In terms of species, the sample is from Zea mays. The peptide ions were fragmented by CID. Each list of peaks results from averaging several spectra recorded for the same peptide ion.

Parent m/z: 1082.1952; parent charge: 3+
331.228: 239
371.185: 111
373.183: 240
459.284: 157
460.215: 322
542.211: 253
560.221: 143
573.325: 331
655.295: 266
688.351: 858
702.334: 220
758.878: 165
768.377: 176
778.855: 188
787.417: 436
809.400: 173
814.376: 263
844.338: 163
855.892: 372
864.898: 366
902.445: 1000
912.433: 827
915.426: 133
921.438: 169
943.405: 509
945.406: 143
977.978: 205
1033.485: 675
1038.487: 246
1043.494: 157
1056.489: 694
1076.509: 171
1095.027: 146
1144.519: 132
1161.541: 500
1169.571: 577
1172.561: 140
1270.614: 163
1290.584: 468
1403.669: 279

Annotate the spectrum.
* 331.228 = y3 +IAK
* 459.284 = y4 +Q
* 573.325 = y5 +N
* 688.351 = y6 +D
* 787.417 = y7 +V
* 902.445 = y8 +D
* 1033.485 = y9 +M
* 1161.541 = y10 +Q
* 1290.584 = y11 +E
* 1403.669 = y12 +L
* 702.334 = y12 2+
* 758.878 = y13 2+ +I
* 809.400 = y14 2+ +T
* 1038.487 = y19 2+
* 1095.027 = y20 2+ +I
* 373.183 = b3 +MLQ
* 460.215 = b4 +S
* 844.338 = b8
* 943.405 = b9 +V
* 1056.489 = b10 +I
* 1169.571 = b11 +I
* 1270.614 = b12 +T
* 1144.519 = y10-NH3
* 1076.509 = p-NH3 3+
* 371.185 = internal LEQ

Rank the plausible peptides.
MLQSPDGDVIITNDGATILEQMDVDNQIAK (confident)